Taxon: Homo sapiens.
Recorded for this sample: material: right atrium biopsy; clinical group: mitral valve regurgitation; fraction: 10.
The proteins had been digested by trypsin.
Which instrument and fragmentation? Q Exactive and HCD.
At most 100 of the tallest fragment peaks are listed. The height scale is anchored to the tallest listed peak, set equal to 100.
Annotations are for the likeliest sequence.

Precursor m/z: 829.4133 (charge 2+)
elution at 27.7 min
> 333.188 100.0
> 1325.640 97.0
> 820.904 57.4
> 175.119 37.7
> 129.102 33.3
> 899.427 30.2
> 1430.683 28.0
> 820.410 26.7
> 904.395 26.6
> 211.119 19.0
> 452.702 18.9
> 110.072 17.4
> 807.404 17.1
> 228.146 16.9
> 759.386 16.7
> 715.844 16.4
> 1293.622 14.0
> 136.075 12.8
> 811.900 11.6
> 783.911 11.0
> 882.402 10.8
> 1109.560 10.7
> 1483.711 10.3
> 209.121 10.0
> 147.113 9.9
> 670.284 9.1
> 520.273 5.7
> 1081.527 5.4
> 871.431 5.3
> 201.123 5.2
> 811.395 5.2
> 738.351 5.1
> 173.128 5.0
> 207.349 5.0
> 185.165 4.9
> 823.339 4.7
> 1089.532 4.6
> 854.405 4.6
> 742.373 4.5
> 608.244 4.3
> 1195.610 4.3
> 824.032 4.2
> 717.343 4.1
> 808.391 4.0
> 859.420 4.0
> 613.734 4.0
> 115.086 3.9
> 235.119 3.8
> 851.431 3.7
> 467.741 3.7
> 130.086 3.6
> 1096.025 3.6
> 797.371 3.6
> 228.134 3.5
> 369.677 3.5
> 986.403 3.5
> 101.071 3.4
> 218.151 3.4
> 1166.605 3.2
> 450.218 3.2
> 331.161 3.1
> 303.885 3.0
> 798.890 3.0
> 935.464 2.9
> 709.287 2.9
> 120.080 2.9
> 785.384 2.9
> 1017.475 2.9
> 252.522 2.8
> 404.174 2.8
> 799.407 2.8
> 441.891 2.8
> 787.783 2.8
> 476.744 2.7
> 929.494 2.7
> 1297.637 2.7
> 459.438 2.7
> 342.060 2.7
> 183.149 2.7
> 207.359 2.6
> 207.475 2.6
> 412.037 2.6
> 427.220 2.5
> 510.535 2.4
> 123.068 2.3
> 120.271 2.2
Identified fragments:
110.072,immonium H
120.080,immonium F
175.119,y1
211.119,b2-NH3
228.146,b2
333.188,y3
427.220,PITD internal
450.218,b8^2
715.844,y13^2
785.384,y14-NH3^2
820.410,p-H2O^2
820.904,p-NH3^2
871.431,a8
882.402,b8-NH3
899.427,b8
929.494,y9
1089.532,y10
1109.560,b10
1293.622,y12
1297.637,a12
1325.640,b12
1430.683,y13
1483.711,b14
Putative peptide: ARHGFC[+57.0215]GIPITDTGR
Estimated probability: 0.99
Not ruled out: -
PTMs: carbamidomethylation on C6
Precursor error: -2.1 ppm
Bonds covered: 8 of 14
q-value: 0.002
From protein: Inosine-5'-monophosphate dehydrogenase 2 (IMPDH2, P12268)
Stretches of unproven order: A1-R2, G4-F5, G7-I8, P9-I10, T11-D12, T13-G14